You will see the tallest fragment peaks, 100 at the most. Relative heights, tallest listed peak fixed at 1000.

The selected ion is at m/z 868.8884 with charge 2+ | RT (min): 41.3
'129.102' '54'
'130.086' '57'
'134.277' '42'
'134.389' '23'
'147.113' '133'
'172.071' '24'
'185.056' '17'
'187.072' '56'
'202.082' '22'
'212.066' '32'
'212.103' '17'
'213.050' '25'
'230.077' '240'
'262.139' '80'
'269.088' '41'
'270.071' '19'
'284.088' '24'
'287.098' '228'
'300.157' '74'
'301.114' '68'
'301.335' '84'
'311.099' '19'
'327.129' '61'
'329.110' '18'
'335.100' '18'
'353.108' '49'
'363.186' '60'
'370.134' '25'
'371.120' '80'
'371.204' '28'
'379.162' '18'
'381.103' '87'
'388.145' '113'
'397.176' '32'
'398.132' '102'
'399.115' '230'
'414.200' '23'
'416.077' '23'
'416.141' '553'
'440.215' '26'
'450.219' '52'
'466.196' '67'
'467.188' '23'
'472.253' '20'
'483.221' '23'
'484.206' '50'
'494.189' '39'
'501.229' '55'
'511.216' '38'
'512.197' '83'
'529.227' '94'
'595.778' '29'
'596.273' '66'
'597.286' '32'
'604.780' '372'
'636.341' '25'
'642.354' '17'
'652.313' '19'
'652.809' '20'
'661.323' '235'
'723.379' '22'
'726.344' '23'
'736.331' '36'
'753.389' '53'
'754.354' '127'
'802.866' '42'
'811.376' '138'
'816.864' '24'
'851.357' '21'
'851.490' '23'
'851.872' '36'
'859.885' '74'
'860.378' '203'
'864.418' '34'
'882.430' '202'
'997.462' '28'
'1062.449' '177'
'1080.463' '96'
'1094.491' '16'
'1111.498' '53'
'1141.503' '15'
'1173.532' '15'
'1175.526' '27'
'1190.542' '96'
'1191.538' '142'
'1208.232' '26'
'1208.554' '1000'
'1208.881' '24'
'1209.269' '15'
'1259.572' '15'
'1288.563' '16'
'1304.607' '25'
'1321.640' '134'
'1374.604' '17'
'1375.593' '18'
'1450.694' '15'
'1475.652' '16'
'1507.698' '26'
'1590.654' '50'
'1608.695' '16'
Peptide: DNGELPNDERFSTDK
Assignment confidence: confident, 99%
Next best: n/a
Mass error: -1.5 ppm
Explained intensity: 79%
Backbone bonds with an ion: 14 of 14
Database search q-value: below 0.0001
Protein's organism: Mus musculus
Precursor neutral mass: 1735.762 Da
Fragment ions:
- 129.102: y1-H2O
- 130.086: y1-NH3
- 147.113: y1
- 172.071: internal NG
- 187.072: internal GE
- 202.082: a2
- 212.066: b2-H2O
- 212.103: internal PN
- 213.050: b2-NH3
- 230.077: b2
- 262.139: y2
- 269.088: b3-H2O
- 270.071: b3-NH3
- 287.098: b3
- 300.157: internal GEL
- 301.114: internal NGE
- 327.129: internal PND
- 363.186: y3
- 388.145: a4
- 398.132: b4-H2O
- 399.115: b4-NH3
- 414.200: internal NGEL
- 416.141: b4
- 440.215: internal LPND
- 450.219: y4
- 501.229: a5
- 511.216: b5-H2O
- 512.197: b5-NH3
- 529.227: b5
- 595.778: y10-H2O++
- 596.273: y10-NH3++
- 597.286: y5
- 604.780: y10++
- 652.313: y11-H2O++
- 652.809: y11-NH3++
- 661.323: y11++
- 753.389: y6
- 754.354: y13++
- 802.866: y14-NH3++
- 811.376: y14++
- 859.885: p-H2O++
- 860.378: p-NH3++
- 864.418: y7-H2O
- 882.430: y7
- 997.462: y8
- 1111.498: y9
- 1190.542: y10-H2O
- 1191.538: y10-NH3
- 1208.554: y10
- 1304.607: y11-NH3
- 1321.640: y11
- 1475.652: b13
- 1507.698: y13
- 1590.654: b14

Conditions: The sample originates from Mus musculus. The sample: strain: C57BL/10J; extract: SDS lysate, MED FASP LysC and trypsin digest. Proteins were digested with trypsin. Mass spectrometer Q Exactive HF, fragmentation HCD.